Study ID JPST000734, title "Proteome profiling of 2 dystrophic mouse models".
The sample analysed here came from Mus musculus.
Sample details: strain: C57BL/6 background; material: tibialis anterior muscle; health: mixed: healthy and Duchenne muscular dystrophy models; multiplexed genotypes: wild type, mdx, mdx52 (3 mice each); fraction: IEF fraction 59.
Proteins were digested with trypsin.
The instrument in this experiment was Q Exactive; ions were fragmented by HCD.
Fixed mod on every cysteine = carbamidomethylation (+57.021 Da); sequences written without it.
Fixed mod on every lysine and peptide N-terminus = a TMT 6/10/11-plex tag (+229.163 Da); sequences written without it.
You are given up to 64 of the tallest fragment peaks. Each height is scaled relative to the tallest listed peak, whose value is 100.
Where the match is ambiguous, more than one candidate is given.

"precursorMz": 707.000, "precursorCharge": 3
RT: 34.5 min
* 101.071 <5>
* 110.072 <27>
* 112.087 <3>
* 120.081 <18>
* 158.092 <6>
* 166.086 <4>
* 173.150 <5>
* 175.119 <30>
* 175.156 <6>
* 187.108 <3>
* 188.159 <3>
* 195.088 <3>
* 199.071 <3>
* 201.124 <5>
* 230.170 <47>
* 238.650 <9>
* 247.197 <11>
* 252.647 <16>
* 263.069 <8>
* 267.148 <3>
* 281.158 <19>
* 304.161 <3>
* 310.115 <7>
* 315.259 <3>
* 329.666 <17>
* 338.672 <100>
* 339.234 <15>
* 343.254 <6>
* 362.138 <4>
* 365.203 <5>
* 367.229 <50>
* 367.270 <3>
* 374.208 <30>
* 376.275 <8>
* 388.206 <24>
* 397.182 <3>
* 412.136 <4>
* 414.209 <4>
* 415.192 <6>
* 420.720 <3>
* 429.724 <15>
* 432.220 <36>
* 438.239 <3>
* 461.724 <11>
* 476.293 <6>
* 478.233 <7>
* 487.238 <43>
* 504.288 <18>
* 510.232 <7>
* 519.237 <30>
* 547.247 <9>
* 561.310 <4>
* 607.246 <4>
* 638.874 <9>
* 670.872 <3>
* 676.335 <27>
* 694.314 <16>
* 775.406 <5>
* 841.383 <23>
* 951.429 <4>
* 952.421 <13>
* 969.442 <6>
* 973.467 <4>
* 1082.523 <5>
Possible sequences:
1) HHGDVM[Oxidation]DLQFFDQER (0.99)
Elemental formula: C89[13C]4H136N25[15N]O29S
Share of listed intensity explained: 76%
Protein match: Nucleoporin Nup43 (Nup43, P59235)
Protein's organism: Mus musculus
Precursor neutral mass: 2117.978 Da
Order not shown by the fragments: none
Fragment ions:
175.119,y1
304.161,y2
432.220,y3
547.247,y4
694.314,y5
841.383,y6
969.442,y7
1082.523,y8
367.229,b1
504.288,b2
252.647,b2++
561.310,b3
281.158,b3++
676.335,b4
338.672,b4++
775.406,b5
388.206,b5++
461.724,b6++
519.237,b7++
158.092,y1-NH3
414.209,y3-H2O
415.192,y3-NH3
951.429,y7-H2O
952.421,y7-NH3
329.666,b4-H2O++
973.467,b7-CH4SO
510.232,b7-H2O++
339.234,a1
476.293,a2
195.088,int(HG)
263.069,int(M[Oxidation]D)
310.115,int(HGD)
362.138,int(DVM[Oxidation])
101.071,imm(Q)
110.072,imm(H)
112.087,imm(R-NH3)
120.081,imm(F)
230.170,tag ion